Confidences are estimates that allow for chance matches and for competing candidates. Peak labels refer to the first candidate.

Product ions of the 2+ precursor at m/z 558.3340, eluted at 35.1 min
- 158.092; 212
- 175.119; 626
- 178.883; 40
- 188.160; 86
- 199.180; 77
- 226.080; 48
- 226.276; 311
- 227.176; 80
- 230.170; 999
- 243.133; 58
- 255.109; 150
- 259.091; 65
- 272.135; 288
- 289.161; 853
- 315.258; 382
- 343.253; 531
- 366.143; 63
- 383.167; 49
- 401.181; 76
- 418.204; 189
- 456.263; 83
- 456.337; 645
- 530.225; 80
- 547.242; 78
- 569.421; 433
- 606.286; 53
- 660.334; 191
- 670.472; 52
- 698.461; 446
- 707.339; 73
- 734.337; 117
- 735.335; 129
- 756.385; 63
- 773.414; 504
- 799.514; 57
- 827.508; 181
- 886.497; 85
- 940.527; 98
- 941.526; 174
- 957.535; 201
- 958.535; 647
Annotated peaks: 175.119 (y1+ +R), 289.161 (y2+ +N), 418.204 (y3+ +E), 547.242 (y4+ +E), 660.334 (y5+ +I), 773.414 (y6+ +L), 343.253 (b1+ +[TMT6plex]-I), 456.337 (b2+ +L), 569.421 (b3+ +I), 698.461 (b4+ +E), 827.508 (b5+ +E), 158.092 (y1-NH3+), 272.135 (y2-NH3+), 401.181 (y3-NH3+), 530.225 (y4-NH3+), 756.385 (y6-NH3+), 315.258 (a1+), 670.472 (a4+), 799.514 (a5+), 199.180 (LI-CO internal), 227.176 (LI internal), 243.133 (IE internal), 259.091 (EE internal), 230.170 (intact tag)
Candidate: [TMT6plex]-ILIEENR, probability 99%
Chemical formula: C46[13C]4H87N12[15N]O15
Precursor mass error: -1.3 ppm
Share of listed intensity explained: 75%
Bond coverage: 6 of 6
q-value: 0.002
Source protein: Multifunctional procollagen lysine hydroxylase and glycosyltransferase LH3 (PLOD3, O60568)
Neutral mass: 1114.653 Da

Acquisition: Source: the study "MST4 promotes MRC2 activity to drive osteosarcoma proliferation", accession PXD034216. Source species: Homo sapiens. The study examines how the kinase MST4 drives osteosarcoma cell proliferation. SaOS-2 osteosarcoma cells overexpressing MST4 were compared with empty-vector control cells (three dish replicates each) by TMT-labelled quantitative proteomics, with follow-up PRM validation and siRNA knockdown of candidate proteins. The sample: strain: SaOS-2; material: osteosarcoma cells; tmt mix: MST4 overexpression and empty vector control, three replicates each. The proteins underwent trypsin digestion. Measured on Orbitrap Fusion (HCD).